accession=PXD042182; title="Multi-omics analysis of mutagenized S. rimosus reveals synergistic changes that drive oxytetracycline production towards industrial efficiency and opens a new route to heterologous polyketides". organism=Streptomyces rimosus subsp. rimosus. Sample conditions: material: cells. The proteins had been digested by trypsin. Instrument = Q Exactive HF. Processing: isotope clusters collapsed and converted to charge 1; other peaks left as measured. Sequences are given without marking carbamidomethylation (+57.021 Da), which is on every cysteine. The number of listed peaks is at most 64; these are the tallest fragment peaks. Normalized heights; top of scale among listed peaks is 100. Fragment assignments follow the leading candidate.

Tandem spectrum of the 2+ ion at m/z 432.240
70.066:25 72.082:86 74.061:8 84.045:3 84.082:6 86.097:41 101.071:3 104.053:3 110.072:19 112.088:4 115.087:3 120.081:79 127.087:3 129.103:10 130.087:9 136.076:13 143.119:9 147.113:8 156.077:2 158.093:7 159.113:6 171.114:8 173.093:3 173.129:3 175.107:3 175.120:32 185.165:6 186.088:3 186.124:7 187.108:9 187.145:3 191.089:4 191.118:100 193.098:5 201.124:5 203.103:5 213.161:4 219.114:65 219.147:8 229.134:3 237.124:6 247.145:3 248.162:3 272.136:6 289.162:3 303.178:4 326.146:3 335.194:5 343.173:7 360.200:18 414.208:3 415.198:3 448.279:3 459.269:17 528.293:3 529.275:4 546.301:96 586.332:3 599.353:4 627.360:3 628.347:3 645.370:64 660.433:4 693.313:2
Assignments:
ion	m/z
immonium V	72.082
immonium R-NH3	112.088
immonium F	120.081
internal VA-CO	143.119
y1-NH3	158.093
internal VS-CO	159.113
internal VA	171.114
y1	175.120
internal AN	186.088
internal VS	187.108
a2	191.118
b2	219.114
internal FV	247.145
y2-NH3	272.136
y2	289.162
y3-NH3	343.173
y3	360.200
y4	459.269
y5-H2O	528.293
y5-NH3	529.275
y5	546.301
y6-H2O	627.360
y6-NH3	628.347
y6	645.370
Ranked matches:
* AFVSVANR - 99%
Modified residues: none | Intensity explained: 71% | Backbone bonds with an ion: 6 of 7 | Protein: Carbamoyl phosphate synthase large chain (carB, A0ABY3ZFN0) | Location: 963-970 | Observed mass: 862.465 Da | Order not shown by the fragments: A1-F2